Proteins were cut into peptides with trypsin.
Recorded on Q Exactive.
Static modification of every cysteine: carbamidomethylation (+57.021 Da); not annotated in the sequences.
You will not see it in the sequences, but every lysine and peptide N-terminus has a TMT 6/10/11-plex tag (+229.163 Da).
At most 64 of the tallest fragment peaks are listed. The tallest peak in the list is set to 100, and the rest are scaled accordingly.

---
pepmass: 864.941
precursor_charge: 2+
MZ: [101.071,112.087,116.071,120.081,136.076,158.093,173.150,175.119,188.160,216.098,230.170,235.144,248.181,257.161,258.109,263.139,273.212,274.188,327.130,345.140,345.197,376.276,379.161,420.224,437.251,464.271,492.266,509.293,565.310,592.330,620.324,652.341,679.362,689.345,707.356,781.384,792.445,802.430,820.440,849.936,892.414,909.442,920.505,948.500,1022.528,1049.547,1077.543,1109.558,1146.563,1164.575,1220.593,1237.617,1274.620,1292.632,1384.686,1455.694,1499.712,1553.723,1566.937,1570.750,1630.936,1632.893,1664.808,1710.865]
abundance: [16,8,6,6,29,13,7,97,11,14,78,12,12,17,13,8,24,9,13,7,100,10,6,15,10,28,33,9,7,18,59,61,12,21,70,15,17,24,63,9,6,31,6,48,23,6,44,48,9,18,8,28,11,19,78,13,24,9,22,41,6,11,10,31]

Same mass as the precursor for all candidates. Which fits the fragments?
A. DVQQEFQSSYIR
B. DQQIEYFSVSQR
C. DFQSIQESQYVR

The answer is C. Matched ions (b and y): 3 for A, 3 for B and 21 for C.

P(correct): 0.99
Ions assigned: 345.197 is b1; 175.119 is y1; 1384.686 is y11; 230.170 is tag ion; 707.356 is b4; 820.440 is b5; 652.341 is y5; 620.324 is b3; 1109.558 is y9; 948.500 is b6; 1077.543 is b7; 492.266 is b2; 909.442 is y7; 136.076 is imm(Y); 464.271 is a2; 1237.617 is y10; 802.430 is b5-H2O; 1022.528 is y8; 689.345 is b4-H2O; 1292.632 is b9; 1164.575 is b8; 592.330 is a3; 792.445 is a5; 257.161 is y2-NH3; 101.071 is imm(Q); 781.384 is y6; 420.224 is y3-NH3; 216.098 is int. QS; 1455.694 is b10; 327.130 is int. QES-H2O; 258.109 is int. QE; 158.093 is y1-NH3; 679.362 is a4; 235.144 is int. YV-CO; 1274.620 is b9-H2O; 437.251 is y3; 274.188 is y2; 1146.563 is b8-H2O; 263.139 is int. YV; 112.087 is imm(R-NH3); 1220.593 is y10-NH3; 345.140 is int. QES; 565.310 is y4; 379.161 is int. SQY; 892.414 is y7-NH3; 1049.547 is a7; 120.081 is imm(F); 920.505 is a6